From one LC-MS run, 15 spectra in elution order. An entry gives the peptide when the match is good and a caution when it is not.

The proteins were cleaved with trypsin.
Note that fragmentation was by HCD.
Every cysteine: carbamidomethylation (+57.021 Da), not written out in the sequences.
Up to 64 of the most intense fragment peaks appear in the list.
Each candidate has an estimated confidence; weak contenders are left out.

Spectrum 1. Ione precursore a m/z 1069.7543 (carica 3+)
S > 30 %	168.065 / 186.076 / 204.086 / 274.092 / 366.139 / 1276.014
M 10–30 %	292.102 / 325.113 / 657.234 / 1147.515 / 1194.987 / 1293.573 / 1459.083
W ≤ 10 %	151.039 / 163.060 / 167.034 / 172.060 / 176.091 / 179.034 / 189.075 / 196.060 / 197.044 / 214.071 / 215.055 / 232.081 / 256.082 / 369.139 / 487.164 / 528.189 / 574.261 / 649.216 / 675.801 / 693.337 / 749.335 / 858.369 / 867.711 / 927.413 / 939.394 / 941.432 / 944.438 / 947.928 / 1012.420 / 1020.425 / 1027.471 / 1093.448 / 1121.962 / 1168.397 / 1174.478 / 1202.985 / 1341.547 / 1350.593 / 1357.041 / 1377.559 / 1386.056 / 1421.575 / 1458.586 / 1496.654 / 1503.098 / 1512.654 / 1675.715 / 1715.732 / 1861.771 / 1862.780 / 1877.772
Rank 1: no confident match
Measured neutral mass: 3206.241 Da

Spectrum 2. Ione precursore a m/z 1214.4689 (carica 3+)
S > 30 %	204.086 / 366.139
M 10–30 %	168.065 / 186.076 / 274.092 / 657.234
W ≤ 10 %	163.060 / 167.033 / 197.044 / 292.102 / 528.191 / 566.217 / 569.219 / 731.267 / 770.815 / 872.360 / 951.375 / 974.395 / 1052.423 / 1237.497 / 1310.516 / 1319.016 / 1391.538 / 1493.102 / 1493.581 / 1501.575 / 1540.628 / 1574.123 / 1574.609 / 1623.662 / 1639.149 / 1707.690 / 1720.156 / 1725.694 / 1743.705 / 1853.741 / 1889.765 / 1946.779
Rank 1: N(HexNAc5Hex4Fuc1NeuAc1)CTITANAECACR - fairly high, 90%
Elemental formula: C138H229N27O80S3
Monoisotopic mass: 3640.3843 Da
Measured neutral mass: 3640.385 Da
Order taken from the database: N1-I4, A6-E9, C10-R13
Assigned peaks:
ion	m/z
ox HexNAc-2H2O	168.07
ox HexNAc-H2O	186.08
ox HexNAc	204.09
ox NeuAc-H2O	274.09
ox NeuAc	292.10
ox HexHexNAc	366.14
ox Hex2HexNAc	528.19
y4	566.22
ox HexHexNAcNeuAc	657.23
Y0²⁺	770.82
Y1²⁺	872.36
y8	951.38
y9	1052.42
Y0	1540.63
Y1	1743.71
Y1+Fuc	1889.77
Y2	1946.78

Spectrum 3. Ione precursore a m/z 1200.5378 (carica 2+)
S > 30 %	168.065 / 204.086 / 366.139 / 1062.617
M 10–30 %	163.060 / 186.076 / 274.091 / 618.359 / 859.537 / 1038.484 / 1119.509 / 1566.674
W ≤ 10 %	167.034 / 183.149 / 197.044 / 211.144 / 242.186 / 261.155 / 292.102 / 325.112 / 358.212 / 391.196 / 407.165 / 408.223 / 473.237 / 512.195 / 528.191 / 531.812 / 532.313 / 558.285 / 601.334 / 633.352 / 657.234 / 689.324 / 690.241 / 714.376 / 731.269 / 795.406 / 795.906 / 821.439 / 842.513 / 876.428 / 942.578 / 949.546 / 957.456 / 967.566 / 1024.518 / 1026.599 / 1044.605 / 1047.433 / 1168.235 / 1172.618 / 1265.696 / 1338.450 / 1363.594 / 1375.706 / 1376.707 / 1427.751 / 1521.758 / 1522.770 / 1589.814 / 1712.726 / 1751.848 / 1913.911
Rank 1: LKPLFNK carrying about 1541 Da of N-glycan of unsettled composition - fairly high, 90%
Measured neutral mass: 2399.061 Da
Assigned peaks:
ion	m/z
ox HexNAc-2H2O	168.07
int. PL-CO	183.15
ox HexNAc-H2O	186.08
ox HexNAc	204.09
int. PL	211.14
b2	242.19
y2	261.16
int. PLF	358.21
ox HexHexNAc	366.14
y3-NH3	391.20
y3	408.22
ox Hex2HexNAc	528.19
Y1²⁺	531.81
Y1²⁺ isotope	532.31
y5-NH3	601.33
y5	618.36
Y2²⁺	633.35
Y3²⁺	714.38
Y4²⁺	795.41
Y4²⁺ isotope	795.91
Y0	859.54
Y5²⁺	876.43
Y1	1062.62
Y2	1265.70
Y3	1427.75
Y4	1589.81
Y5	1751.85

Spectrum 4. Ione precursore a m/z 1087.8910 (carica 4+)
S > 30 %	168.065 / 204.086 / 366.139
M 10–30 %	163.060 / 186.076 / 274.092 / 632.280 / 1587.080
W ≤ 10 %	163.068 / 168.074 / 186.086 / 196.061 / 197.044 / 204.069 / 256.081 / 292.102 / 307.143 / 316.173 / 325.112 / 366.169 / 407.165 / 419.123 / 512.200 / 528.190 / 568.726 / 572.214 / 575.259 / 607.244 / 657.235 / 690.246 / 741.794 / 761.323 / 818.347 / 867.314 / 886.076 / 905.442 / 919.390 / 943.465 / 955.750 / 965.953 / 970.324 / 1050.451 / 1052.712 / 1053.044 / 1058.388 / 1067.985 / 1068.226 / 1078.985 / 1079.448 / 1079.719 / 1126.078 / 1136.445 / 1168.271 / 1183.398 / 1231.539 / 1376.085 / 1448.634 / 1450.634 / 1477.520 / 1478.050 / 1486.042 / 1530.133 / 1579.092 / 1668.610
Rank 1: NANGSYTCEECDSSCVGCTGEGPGNCK carrying about 1378 Da of N-glycan of unsettled composition - fairly high, 90%
Measured neutral mass: 4347.535 Da
Assigned peaks:
ion	m/z
ox HexNAc-2H2O	168.07
b2-H2O	168.07
ox HexNAc-H2O	186.08
b2	186.09
ox HexNAc	204.09
y2	307.14
ox HexHexNAc	366.14
int. CEE	419.12
ox Hex2HexNAc	528.19
y11²⁺	568.73
y5	575.26
b6	607.24
y6	632.28
y14²⁺	741.79
y7	761.32
y8	818.35
y9	919.39
Y1³⁺	1058.39
Y2³⁺	1126.08
y11	1136.45
Y1²⁺	1587.08

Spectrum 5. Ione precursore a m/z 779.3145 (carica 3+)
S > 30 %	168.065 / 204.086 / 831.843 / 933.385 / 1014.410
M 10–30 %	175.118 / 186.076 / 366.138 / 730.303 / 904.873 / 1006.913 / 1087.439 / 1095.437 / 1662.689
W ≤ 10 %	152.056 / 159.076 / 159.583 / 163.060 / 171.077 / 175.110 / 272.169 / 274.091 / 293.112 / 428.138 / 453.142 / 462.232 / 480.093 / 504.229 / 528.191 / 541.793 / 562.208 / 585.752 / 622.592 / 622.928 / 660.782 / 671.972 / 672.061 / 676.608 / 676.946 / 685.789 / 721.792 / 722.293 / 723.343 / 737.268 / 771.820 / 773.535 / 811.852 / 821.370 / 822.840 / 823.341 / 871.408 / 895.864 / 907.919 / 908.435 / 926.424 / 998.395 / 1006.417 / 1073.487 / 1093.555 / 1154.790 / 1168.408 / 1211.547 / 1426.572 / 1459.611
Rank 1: YECHFFN(HexNAc2Hex2Fuc1)GTER - fairly high, 90%
Elemental formula: C98H142N20O44S
Monoisotopic mass: 2334.9210 Da
Measured neutral mass: 2334.922 Da
Order taken from the database: Y1-E2, H4-F5, F6-N7, G8-E10
Assigned peaks:
ion	m/z
int. GT	159.08
ox HexNAc-2H2O	168.07
y1	175.12
ox HexNAc-H2O	186.08
ox HexNAc	204.09
b2	293.11
ox HexHexNAc	366.14
b3	453.14
y4	462.23
y8²⁺	504.23
ox Hex2HexNAc	528.19
Y2³⁺	622.59
Y2³⁺ isotope	622.93
Y3³⁺	676.61
Y3³⁺ isotope	676.95
y6	723.34
Y0²⁺	730.30
b5	737.27
Y1²⁺	831.84
Y1+Fuc²⁺	904.87
Y2²⁺	933.39
b7	998.40
Y2+Fuc²⁺	1006.42
Y2+Fuc²⁺ isotope	1006.91
Y3²⁺	1014.41
Y4²⁺	1095.44
Y0	1459.61
Y1	1662.69

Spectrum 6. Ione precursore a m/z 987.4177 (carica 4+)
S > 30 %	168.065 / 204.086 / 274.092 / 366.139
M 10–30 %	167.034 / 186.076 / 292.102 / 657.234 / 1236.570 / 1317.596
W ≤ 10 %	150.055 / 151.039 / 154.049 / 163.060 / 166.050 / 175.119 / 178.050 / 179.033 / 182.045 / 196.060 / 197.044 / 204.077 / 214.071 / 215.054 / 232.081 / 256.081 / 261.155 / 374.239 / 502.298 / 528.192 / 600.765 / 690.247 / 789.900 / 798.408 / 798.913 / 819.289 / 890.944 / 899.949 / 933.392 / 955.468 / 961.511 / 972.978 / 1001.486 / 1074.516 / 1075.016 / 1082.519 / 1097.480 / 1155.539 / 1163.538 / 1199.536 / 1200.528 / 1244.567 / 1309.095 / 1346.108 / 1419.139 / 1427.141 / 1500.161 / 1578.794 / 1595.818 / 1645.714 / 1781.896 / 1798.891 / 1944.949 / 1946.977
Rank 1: EAGN(HexNAc4Hex5Fuc1NeuAc2)HTSGAGLVQINK - fairly high, 90%
Elemental formula: C156H256N28O89
Monoisotopic mass: 3945.6367 Da
Measured neutral mass: 3945.642 Da
Order taken from the database: E1-V12, N15-K16
Assigned peaks:
ion	m/z
ox HexNAc-2H2O	168.07
ox HexNAc-H2O	186.08
ox HexNAc	204.09
y2	261.16
ox NeuAc-H2O	274.09
ox NeuAc	292.10
ox HexHexNAc	366.14
y3	374.24
y4	502.30
ox Hex2HexNAc	528.19
ox HexHexNAcNeuAc	657.23
Y0²⁺	798.41
Y0²⁺ isotope	798.91
Y1²⁺	899.95
Y1+Fuc²⁺	972.98
Y2²⁺	1001.49
Y2+Fuc²⁺	1074.52
Y2+Fuc²⁺ isotope	1075.02
Y3²⁺	1082.52
Y4²⁺	1163.54
Y5²⁺	1244.57
Y0	1595.82
Y1	1798.89
Y1+Fuc	1944.95

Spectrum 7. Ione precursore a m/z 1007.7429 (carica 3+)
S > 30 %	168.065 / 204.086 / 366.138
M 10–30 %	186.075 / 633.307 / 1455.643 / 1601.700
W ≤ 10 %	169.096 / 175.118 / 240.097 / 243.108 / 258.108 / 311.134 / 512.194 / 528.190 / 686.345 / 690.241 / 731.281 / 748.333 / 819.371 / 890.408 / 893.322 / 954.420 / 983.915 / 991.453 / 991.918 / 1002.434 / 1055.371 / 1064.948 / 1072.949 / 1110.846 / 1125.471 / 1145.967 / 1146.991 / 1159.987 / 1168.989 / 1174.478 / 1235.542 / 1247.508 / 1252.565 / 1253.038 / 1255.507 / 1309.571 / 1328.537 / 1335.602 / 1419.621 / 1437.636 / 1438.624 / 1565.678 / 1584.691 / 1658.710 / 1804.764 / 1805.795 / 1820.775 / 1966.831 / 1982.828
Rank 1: N(HexNAc4Hex5Fuc1)FTAADWGQSR - fairly high, 90%
Elemental formula: C122H189N21O67
Monoisotopic mass: 3020.2028 Da
Measured neutral mass: 3020.207 Da
Order taken from the database: N1-F2, W7-S10
Assigned peaks:
ion	m/z
ox HexNAc-2H2O	168.07
y1	175.12
ox HexNAc-H2O	186.08
ox HexNAc	204.09
int. AAD	258.11
ox HexHexNAc	366.14
ox HexHexNAcFuc	512.19
ox Hex2HexNAc	528.19
y5	633.31
y6	748.33
y7	819.37
y8	890.41
y9	991.45
Y4²⁺	991.92
Y5²⁺	1072.95
Y0	1252.57
Y1	1455.64
Y1+Fuc	1601.70
Y2	1658.71
Y2+Fuc	1804.76
Y3	1820.78
Y4	1982.83

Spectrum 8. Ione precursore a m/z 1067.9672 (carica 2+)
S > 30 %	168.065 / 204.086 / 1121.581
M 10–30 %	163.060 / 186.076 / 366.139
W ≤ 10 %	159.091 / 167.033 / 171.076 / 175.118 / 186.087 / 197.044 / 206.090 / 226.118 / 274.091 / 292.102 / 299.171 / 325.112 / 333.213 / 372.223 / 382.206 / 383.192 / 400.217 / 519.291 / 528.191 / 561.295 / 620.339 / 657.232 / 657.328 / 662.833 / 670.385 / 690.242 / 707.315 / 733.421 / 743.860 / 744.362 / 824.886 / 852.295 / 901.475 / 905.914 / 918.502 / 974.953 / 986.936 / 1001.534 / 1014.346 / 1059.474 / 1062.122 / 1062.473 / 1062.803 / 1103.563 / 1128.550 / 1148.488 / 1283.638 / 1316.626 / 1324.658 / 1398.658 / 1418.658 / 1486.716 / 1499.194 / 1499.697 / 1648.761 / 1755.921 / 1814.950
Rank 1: ANLTWSVK carrying about 1216 Da of N-glycan of unsettled composition - fairly high, 90%
Measured neutral mass: 2133.920 Da
Assigned peaks:
ion	m/z
imm(W)	159.09
ox HexNAc-2H2O	168.07
ox HexNAc-H2O	186.08
b2	186.09
ox HexNAc	204.09
b3	299.17
y3	333.21
ox HexHexNAc	366.14
a4	372.22
b4-H2O	382.21
b4-NH3	383.19
b4	400.22
y4	519.29
ox Hex2HexNAc	528.19
Y1²⁺	561.30
y5	620.34
Y2²⁺	662.83
y6	733.42
Y3²⁺	743.86
Y3²⁺ isotope	744.36
Y4²⁺	824.89
Y5²⁺	905.91
Y0	918.50
Y1	1121.58
Y2	1324.66
Y3	1486.72
Y4	1648.76

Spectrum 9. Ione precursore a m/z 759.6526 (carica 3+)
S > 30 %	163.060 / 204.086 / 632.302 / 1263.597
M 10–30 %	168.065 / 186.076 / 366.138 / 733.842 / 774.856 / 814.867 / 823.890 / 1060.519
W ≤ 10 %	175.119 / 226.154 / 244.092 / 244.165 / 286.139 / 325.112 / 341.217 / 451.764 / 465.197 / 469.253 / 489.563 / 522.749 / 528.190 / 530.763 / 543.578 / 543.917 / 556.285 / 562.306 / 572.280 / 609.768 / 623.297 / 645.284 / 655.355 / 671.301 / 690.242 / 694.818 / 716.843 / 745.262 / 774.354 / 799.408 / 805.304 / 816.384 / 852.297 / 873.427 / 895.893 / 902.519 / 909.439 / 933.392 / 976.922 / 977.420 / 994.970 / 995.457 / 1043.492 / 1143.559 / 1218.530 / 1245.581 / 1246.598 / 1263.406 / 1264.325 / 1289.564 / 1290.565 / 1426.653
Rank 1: FN(HexNAc2Hex5)GSVSFFR - fairly high, 90%
Elemental formula: C96H145N15O48
Monoisotopic mass: 2275.9366 Da
Measured neutral mass: 2275.936 Da
Order taken from the database: F1-N2, G3-S4
Assigned peaks:
ion	m/z
ox HexNAc-2H2O	168.07
y1	175.12
ox HexNAc-H2O	186.08
ox HexNAc	204.09
ox HexHexNAc	366.14
y3	469.25
Y2³⁺	489.56
ox Hex2HexNAc	528.19
Y0²⁺	530.76
Y3³⁺	543.58
Y3³⁺ isotope	543.92
y4	556.29
Y1²⁺	632.30
y5	655.36
Y2²⁺	733.84
y7	799.41
Y3²⁺	814.87
Y4²⁺	895.89
Y5²⁺	976.92
Y5²⁺ isotope	977.42
Y0	1060.52
Y1	1263.60

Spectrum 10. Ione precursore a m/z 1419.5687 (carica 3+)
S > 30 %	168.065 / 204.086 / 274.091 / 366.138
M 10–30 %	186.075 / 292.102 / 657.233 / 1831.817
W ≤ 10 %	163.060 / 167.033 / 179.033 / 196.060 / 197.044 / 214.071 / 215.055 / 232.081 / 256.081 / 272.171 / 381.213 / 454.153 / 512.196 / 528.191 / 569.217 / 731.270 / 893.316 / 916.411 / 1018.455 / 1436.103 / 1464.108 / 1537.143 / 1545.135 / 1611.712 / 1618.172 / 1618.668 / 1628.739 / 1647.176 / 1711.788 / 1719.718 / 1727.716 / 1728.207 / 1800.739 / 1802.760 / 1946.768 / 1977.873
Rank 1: none found
Measured neutral mass: 4255.684 Da

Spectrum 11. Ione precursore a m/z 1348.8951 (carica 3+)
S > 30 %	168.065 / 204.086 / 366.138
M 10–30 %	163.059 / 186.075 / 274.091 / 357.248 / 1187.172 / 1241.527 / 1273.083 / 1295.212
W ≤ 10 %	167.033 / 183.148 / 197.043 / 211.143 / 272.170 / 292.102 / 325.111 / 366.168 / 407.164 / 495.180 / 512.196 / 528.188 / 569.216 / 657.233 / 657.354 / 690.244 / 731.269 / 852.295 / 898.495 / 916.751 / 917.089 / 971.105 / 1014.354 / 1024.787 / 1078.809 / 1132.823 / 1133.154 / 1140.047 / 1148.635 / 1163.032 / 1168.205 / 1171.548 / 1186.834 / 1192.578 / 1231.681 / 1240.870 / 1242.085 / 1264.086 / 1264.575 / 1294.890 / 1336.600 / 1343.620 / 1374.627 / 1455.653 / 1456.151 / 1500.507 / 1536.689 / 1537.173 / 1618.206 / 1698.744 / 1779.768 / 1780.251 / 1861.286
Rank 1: YGNMTEDHVM(ox)HLLQNADPLK, glycosylated (about 1703 Da of glycan, composition uncertain) - fairly high, 90%
Measured neutral mass: 4043.663 Da
Assigned peaks:
ion	m/z
ox HexNAc-2H2O	168.07
int. PL-CO	183.15
ox HexNAc-H2O	186.08
ox HexNAc	204.09
int. PL	211.14
y3	357.25
ox HexHexNAc	366.14
ox Hex2HexNAc	528.19
y6	657.35
y8	898.50
Y2³⁺	916.75
Y2³⁺ isotope	917.09
Y4³⁺	1024.79
Y5³⁺	1078.81
y10	1148.64
Y0²⁺	1171.55
y11-CH4SO	1231.68
Y1²⁺	1273.08
Y2²⁺	1374.63
Y3²⁺	1455.65
Y3²⁺ isotope	1456.15
Y4²⁺	1536.69

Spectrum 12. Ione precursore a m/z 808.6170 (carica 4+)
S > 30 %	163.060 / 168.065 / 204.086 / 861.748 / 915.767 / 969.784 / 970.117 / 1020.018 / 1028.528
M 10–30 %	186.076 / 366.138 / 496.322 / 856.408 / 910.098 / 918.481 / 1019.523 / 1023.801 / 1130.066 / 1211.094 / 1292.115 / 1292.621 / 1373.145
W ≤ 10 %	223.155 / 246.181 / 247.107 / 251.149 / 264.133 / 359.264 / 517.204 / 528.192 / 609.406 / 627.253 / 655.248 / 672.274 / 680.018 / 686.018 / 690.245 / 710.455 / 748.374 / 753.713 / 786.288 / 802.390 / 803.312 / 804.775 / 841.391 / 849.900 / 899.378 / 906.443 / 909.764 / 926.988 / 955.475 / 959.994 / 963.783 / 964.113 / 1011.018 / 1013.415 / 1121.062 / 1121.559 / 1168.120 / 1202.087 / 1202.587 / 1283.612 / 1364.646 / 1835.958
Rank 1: QYQDHMIN(HexNAc2Hex6)LTIHLVK - fairly high, 90%
Elemental formula: C135H219N25O63S
Monoisotopic mass: 3230.4422 Da
Measured neutral mass: 3230.439 Da
Order taken from the database: Q1-H5, I7-L9, V14-K15
Assigned peaks:
ion	m/z
ox HexNAc-2H2O	168.07
ox HexNAc-H2O	186.08
ox HexNAc	204.09
int. IH-CO	223.16
y2	246.18
int. IH	251.15
a2	264.13
y3	359.26
ox HexHexNAc	366.14
y4	496.32
b4-H2O	517.20
ox Hex2HexNAc	528.19
y5	609.41
b5-NH3	655.25
b5	672.27
Y1³⁺	686.02
y6	710.46
Y2³⁺	753.71
b6-NH3	786.29
b6	803.31
Y4³⁺	861.75
b7-NH3	899.38
Y5³⁺	915.77
Y0²⁺	926.99
b8-NH3	1013.42
Y1²⁺	1028.53
Y2²⁺	1130.07
Y3²⁺	1211.09
Y4²⁺	1292.12
Y4²⁺ isotope	1292.62
Y5²⁺	1373.15

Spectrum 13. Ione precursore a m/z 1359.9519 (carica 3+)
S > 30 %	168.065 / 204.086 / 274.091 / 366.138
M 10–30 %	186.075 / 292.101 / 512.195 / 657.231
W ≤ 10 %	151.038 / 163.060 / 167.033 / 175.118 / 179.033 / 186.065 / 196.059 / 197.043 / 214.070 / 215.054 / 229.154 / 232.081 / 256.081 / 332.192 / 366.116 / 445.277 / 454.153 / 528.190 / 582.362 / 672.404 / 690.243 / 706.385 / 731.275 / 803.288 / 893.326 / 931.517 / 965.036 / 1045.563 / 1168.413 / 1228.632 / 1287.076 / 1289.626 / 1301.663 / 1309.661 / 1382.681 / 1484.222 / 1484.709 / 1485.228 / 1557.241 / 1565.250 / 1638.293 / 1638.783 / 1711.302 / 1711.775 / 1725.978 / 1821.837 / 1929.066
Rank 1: GLNIALVN(HexNAc4Hex5Fuc1NeuAc2)GTTGAVLGQK at M+1 - fairly high, 90%
Elemental formula: C165H278N28O89
Monoisotopic mass: 4075.8088 Da
Measured neutral mass: 4076.834 Da (M+1 peak)
Order taken from the database: G1-L6, G9-T11, G12-V14, G16-K18
Assigned peaks:
ion	m/z
ox HexNAc-2H2O	168.07
ox HexNAc-H2O	186.08
ox HexNAc	204.09
ox NeuAc-H2O	274.09
ox NeuAc	292.10
y3	332.19
ox HexHexNAc	366.14
y4	445.28
ox HexHexNAcFuc	512.20
ox Hex2HexNAc	528.19
b6	582.36
ox HexHexNAcNeuAc	657.23
y7	672.40
y10	931.52
Y1²⁺	965.04
y11	1045.56
Y4²⁺	1228.63
Y5²⁺	1309.66
Y0	1725.98
Y1	1929.07

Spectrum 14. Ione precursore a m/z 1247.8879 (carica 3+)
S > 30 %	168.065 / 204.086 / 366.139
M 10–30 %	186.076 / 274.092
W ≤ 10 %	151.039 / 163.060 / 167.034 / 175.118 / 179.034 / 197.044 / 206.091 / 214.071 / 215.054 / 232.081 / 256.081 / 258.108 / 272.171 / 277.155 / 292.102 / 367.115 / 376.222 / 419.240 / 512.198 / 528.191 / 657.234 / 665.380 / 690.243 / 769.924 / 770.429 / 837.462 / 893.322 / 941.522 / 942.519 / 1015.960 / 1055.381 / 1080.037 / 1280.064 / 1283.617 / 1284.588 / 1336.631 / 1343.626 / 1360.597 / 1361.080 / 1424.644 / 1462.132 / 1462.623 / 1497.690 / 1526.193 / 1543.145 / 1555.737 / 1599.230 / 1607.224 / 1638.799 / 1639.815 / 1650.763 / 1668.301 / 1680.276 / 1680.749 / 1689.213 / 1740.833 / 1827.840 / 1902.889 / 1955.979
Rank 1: IYVLDGTQNDTAFVFPR carrying about 1785 Da of N-glycan of unsettled composition, taking the precursor as the M+1 isotope peak - fairly high, 90%
Measured neutral mass: 3740.642 Da
Assigned peaks:
ion	m/z
ox HexNAc-2H2O	168.07
y1	175.12
ox HexNAc-H2O	186.08
ox HexNAc	204.09
y2	272.17
b2	277.16
ox HexHexNAc	366.14
b3	376.22
y3	419.24
ox Hex2HexNAc	528.19
y5	665.38
y7	837.46
Y1²⁺	1080.04
Y4²⁺	1343.63
Y5²⁺	1424.64
Y0	1955.98

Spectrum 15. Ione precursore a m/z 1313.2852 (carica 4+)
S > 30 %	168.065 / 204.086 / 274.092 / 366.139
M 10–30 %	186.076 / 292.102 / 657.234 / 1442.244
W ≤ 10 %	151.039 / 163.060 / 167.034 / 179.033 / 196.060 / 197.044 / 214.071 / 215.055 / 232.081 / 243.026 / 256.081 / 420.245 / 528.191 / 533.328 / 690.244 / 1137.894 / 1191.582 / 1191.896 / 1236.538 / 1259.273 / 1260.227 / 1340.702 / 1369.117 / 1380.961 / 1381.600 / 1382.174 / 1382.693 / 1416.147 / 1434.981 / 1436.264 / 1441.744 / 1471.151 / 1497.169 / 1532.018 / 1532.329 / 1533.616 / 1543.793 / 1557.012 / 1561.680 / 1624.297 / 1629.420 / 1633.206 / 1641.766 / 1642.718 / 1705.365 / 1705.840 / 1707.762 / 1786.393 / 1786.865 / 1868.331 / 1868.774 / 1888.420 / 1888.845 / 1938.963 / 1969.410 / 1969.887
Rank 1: none found
Measured neutral mass: 5249.112 Da